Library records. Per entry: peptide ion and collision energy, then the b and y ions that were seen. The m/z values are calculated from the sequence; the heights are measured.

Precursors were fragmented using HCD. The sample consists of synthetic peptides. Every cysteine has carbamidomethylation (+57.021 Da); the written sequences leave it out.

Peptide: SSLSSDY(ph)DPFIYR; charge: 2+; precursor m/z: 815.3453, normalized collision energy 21
175.071	90 [b2]
175.119	180 [y1]
288.155	260 [b3]
338.182	769 [y2]
375.187	579 [b4]
451.266	250 [y3]
462.219	70 [b5]
577.246	150 [b6]
598.335	70 [y4]
628.255	140 [y9^2+]
671.771	969 [y10^2+]
695.388	819 [y5]
728.313	889 [y11^2+]
771.829	90 [y12^2+]
810.414	350 [y6]
820.276	130 [b7]
935.303	420 [b8]
1053.444	360 [y7]
1168.471	539 [y8]
1179.424	80 [b10]
1255.503	999 [y9]
1292.508	330 [b11]
1342.535	669 [y10]
1455.572	120 [b12]

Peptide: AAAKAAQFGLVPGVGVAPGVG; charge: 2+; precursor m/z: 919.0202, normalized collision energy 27
175.108	30 [y2]
232.129	30 [y3]
329.182	999 [y4]
342.214	10 [b4]
400.219	220 [y5]
413.251	20 [b5]
484.288	30 [b6]
514.798	10 [b11^2+]
556.309	20 [y7]
612.346	40 [b7]
669.880	30 [b15^2+]
719.414	30 [b16^2+]
754.933	30 [b17^2+]
759.415	40 [b8]
809.452	400 [y10]
816.436	20 [b9]
881.504	20 [b20^2+]
908.520	30 [y11]
929.520	90 [b10]
1028.589	480 [b11]
1182.663	10 [b13]
1281.731	50 [b14]
1338.753	20 [b15]
1437.821	60 [b16]
1508.858	210 [b17]

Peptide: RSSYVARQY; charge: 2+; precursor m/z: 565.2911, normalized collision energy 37
182.081	180 [y1]
310.140	100 [y2]
331.172	60 [b3]
410.725	989 [b7^2+]
466.241	270 [y3]
474.754	230 [b8^2+]
494.236	370 [b4]
537.278	140 [y4]
593.304	749 [b5]
636.346	519 [y5]
664.341	749 [b6]
799.410	220 [y6]
886.442	539 [y7]
973.474	999 [y8]

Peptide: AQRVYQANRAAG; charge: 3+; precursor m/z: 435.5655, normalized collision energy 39
147.076	80 [y2]
178.606	110 [b3^2+]
200.103	190 [b2]
356.204	749 [b3]
374.215	150 [y4]
455.272	380 [b4]
488.258	579 [y5]
544.291	100 [b9^2+]
553.297	140 [y10^2+]
559.295	999 [y6]
617.326	220 [y11^2+]
618.336	390 [b5]
687.353	340 [y7]
746.394	150 [b6]
850.417	110 [y8]
949.485	70 [y9]

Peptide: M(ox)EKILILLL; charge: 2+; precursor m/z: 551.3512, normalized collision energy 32
132.102	160 [y1]
245.186	370 [y2]
277.085	30 [b2]
316.178	20 [b5^2+]
372.720	70 [b6^2+]
405.180	40 [b3]
429.262	40 [b7^2+]
518.264	170 [b4]
631.348	380 [b5]
744.432	999 [b6]
857.516	799 [b7]
970.601	60 [b8]

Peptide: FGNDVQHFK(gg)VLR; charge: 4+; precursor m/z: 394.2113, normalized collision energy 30
175.119	819 [y1]
205.097	470 [b2]
288.203	999 [y2]
319.140	370 [b3]
387.271	959 [y3]
388.742	100 [y5^2+]
434.167	649 [b4]
457.272	450 [y6^2+]
521.301	90 [y7^2+]
570.835	150 [y8^2+]
628.349	430 [y9^2+]
685.370	260 [y10^2+]
776.478	619 [y5]
798.353	140 [b7]
913.537	180 [y6]

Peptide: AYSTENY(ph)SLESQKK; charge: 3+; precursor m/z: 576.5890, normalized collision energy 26
147.113	20 [y1]
235.108	130 [b2]
275.208	10 [y2]
322.140	20 [b3]
490.298	40 [y4]
588.768	50 [y9^2+]
619.341	20 [y5]
653.290	60 [y10^2+]
703.814	160 [y11^2+]
732.425	20 [y6]
747.330	999 [y12^2+]
819.457	30 [y7]
828.861	80 [y13^2+]
1062.487	20 [y8]
1176.530	20 [y9]

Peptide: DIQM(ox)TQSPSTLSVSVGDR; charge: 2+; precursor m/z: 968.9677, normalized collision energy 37
175.119	330 [y1]
229.118	170 [b2]
290.146	30 [y2]
347.167	190 [y3]
357.177	290 [b3]
446.236	90 [y4]
504.212	100 [b4]
533.268	360 [y5]
605.260	40 [b5]
632.336	110 [y6]
719.368	290 [y7]
832.452	120 [y8]
933.500	80 [y9]
1020.532	90 [y10]
1117.585	999 [y11]
1204.617	589 [y12]
1332.675	190 [y13]
1433.723	230 [y14]

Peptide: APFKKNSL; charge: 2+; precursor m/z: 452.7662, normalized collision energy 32
132.102	40 [y1]
169.097	130 [b2]
219.134	70 [y2]
316.166	20 [b3]
333.177	10 [y3]
368.721	80 [y6^2+]
387.219	40 [b7^2+]
417.248	999 [y7^2+]
444.261	80 [b4]
461.272	140 [y4]
572.355	50 [b5]
589.367	250 [y5]
686.398	20 [b6]
736.435	390 [y6]
773.430	20 [b7]
833.488	80 [y7]

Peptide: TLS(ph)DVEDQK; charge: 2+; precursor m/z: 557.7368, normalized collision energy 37
147.113	809 [y1]
215.139	699 [b2]
275.171	999 [y2]
390.198	709 [y3]
519.241	729 [y4]
618.309	579 [y5]
733.336	330 [y6]
900.335	240 [y7]

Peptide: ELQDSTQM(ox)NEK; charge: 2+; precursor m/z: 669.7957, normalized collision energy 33
147.113	160 [y1]
243.134	170 [b2]
276.155	90 [y2]
371.193	90 [b3]
383.674	50 [y6^2+]
390.198	260 [y3]
427.190	40 [y7^2+]
486.219	20 [b4]
537.234	480 [y4]
548.732	110 [y9^2+]
573.251	10 [b5]
605.274	40 [y10^2+]
665.292	340 [y5]
766.340	430 [y6]
853.372	609 [y7]
968.399	999 [y8]
1096.458	260 [y9]
1209.542	10 [y10]

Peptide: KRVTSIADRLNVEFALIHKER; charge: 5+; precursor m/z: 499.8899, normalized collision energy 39
175.119	769 [y1]
228.138	30 [y5^3+]
285.161	569 [y4^2+]
285.203	50 [b2]
304.162	170 [y2]
341.703	190 [y5^2+]
398.245	120 [y6^2+]
432.257	579 [y3]
433.764	120 [y7^2+]
494.951	30 [b13^3+]
507.298	130 [y8^2+]
514.304	60 [b9^2+]
542.314	60 [y13^3+]
569.315	999 [y4]
572.352	130 [b5]
604.336	120 [y15^3+]
605.348	40 [b16^3+]
621.354	30 [y10^2+]
627.867	210 [b11^2+]
677.402	90 [b12^2+]
682.399	500 [y5]
741.923	270 [b13^2+]
795.484	260 [y6]
815.457	110 [b14^2+]
850.976	90 [b15^2+]
866.521	190 [y7]
871.500	30 [b8]
1013.589	90 [y8]

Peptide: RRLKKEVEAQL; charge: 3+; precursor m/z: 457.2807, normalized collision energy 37
132.102	360 [y1]
157.108	10 [b2^2+]
260.160	20 [y2]
277.698	20 [b4^2+]
313.210	40 [b2]
341.745	80 [b5^2+]
406.267	230 [b6^2+]
426.294	30 [b3]
455.801	230 [b7^2+]
520.322	999 [b8^2+]
554.389	20 [b4]
555.841	899 [b9^2+]
619.870	470 [b10^2+]
811.526	10 [b6]

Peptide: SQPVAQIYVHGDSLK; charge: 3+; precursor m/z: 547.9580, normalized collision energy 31
147.113	260 [y1]
216.098	999 [b2]
260.197	50 [y2]
313.151	10 [b3]
328.672	70 [y6^2+]
347.229	160 [y3]
378.206	40 [y7^2+]
459.738	40 [y8^2+]
462.256	40 [y4]
516.280	90 [y9^2+]
519.277	290 [y5]
580.309	50 [y10^2+]
615.828	480 [y11^2+]
656.336	440 [y6]
665.362	150 [y12^2+]
713.888	739 [y13^2+]
755.405	250 [y7]
918.468	500 [y8]
1031.552	280 [y9]
1159.611	110 [y10]
1230.648	310 [y11]
1329.716	30 [y12]